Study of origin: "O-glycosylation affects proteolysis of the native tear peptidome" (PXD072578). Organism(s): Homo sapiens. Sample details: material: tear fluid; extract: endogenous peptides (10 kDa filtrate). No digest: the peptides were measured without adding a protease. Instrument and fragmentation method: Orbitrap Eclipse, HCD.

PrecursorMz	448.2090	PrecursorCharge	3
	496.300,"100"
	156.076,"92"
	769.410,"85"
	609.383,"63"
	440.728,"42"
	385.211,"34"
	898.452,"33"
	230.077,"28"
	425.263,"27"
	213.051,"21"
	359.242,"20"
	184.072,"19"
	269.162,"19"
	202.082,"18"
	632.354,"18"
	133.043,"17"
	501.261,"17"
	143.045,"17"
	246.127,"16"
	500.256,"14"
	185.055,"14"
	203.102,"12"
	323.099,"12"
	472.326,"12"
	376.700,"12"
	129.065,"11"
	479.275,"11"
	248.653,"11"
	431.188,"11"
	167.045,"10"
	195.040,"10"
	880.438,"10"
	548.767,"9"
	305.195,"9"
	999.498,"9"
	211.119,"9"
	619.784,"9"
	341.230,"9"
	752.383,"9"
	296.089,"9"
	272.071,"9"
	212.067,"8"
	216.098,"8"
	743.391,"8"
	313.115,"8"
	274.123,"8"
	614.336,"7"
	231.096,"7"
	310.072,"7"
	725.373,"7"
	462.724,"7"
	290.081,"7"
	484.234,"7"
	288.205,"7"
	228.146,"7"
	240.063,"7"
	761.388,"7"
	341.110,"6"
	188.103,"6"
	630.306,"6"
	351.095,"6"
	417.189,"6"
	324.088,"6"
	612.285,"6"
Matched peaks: 156.076 [y1 +H] | 269.162 [y2 +L] | 425.263 [y3 +R] | 496.300 [y4 +A] | 248.653 [y4++] | 609.383 [y5 +L] | 305.195 [y5++] | 769.410 [y6 +C[+57.0215]] | 385.211 [y6++] | 898.452 [y7 +E] | 999.498 [y8 +T] | 500.256 [y8++] | 230.077 [b2 +ND] | 479.275 [y4-NH3] | 752.383 [y6-NH3] | 376.700 [y6-NH3++] | 880.438 [y7-H2O] | 440.728 [y7-H2O++] | 548.767 [y9-NH3++] | 212.067 [b2-H2O] | 213.051 [b2-NH3] | 202.082 [a2] | 188.103 [int. NT-CO] | 203.102 [int. TE-CO] | 216.098 [int. NT] | 228.146 [int. AR] | 231.096 [int. TE] | 246.127 [int. C[+57.0215]L-CO] | 272.071 [int. EC[+57.0215]-H2O] | 274.123 [int. C[+57.0215]L] | 290.081 [int. EC[+57.0215]] | 341.230 [int. LAR] | 501.261 [int. C[+57.0215]LAR] | 133.043 [imm C(cam)]
Top hit: NDNTEC[+57.0215]LARLH (prob. 99%)
Modifications: carbamidomethylation on C6; Monoisotopic mass: 1341.6095 Da; Precursor mass error: -3.3 ppm; Explained intensity: 73%; Cleavages seen: 9 of 10; Neutral mass: 1341.605 Da